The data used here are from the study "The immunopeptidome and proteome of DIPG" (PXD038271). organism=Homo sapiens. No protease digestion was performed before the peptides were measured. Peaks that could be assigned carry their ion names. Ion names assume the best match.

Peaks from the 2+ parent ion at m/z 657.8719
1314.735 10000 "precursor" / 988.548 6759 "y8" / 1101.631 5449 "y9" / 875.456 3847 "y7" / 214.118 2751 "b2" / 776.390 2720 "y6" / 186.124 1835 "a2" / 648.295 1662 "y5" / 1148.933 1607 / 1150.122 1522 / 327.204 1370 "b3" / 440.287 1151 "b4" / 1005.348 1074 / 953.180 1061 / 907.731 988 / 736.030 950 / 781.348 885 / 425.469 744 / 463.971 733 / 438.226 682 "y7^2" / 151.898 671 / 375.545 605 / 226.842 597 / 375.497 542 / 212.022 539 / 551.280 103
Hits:
1) NVILVKEENTR	0.99
Modified residues: none
Elemental formula: C56H99N17O19
Theoretical neutral mass: 1313.7303 Da
Explained intensity: 75%
Bonds covered: 5 of 10
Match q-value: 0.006
From protein: Glycerol-3-phosphate acyltransferase 2, mitochondrial (GPAT2, Q6NUI2)
Position in protein: 74-84
Taxon: Homo sapiens
Residues the ladder does not order: N1-V2, E7-R11